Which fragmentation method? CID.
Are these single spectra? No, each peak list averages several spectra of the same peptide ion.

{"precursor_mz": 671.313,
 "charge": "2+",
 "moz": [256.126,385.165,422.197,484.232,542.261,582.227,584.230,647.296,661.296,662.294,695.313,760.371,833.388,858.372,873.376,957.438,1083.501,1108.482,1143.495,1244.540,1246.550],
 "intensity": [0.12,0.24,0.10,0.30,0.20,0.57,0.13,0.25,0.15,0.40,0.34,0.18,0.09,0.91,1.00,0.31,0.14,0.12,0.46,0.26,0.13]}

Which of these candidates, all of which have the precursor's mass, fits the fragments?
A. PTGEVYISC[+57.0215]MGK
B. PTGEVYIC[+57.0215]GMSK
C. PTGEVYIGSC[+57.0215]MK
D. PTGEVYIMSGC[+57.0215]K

B (PTGEVYIC[+57.0215]GMSK). b and y ions matched to peaks: 11 for A, 13 for B, 11 for C and 11 for D.

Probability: 99%
Marked peaks:
  256.126 b(3)
  385.165 b(4)
  422.197 y(4)
  484.232 b(5)
  582.227 y(5)
  647.296 b(6)
  662.294 precursor-18^2+
  695.313 y(6)
  760.371 b(7)
  858.372 y(7)
  957.438 y(8)
  1108.482 b(10)
  1143.495 y(10)
  1244.540 y(11)